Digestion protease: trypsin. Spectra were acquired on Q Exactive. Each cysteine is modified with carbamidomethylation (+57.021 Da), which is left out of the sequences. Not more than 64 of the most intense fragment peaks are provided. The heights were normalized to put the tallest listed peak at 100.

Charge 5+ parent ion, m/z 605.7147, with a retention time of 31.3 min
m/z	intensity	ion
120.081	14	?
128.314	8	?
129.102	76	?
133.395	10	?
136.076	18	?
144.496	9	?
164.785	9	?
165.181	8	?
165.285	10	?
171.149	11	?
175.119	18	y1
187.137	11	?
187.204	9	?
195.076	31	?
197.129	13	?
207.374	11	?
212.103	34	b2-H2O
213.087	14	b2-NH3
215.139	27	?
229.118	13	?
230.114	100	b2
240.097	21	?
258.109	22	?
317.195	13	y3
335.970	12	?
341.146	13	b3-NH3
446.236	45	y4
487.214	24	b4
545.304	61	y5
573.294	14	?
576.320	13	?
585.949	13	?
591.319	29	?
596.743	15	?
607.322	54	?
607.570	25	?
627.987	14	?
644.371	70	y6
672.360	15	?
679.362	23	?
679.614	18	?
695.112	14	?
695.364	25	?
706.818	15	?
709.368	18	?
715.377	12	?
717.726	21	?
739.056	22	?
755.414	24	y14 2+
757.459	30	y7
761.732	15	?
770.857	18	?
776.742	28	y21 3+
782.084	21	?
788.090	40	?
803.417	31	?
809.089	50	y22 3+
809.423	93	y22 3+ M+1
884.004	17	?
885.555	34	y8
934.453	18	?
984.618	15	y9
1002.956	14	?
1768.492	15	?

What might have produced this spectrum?
TQQEIPNAETM[+15.9949]KQTESHAVKIVVEAAR [0.99]

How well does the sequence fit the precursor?
The calculated m/z equals 605.7142; accordingly, the error equals +0.8 ppm.

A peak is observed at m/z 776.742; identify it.
m/z 776.742 is identified as y21 3+, representing the last 21 residues (NAETMKQTESHAVKIVVEAAR), charge 3+.

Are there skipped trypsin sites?
Yes, 2; the enzyme did not cut after K12 and K20.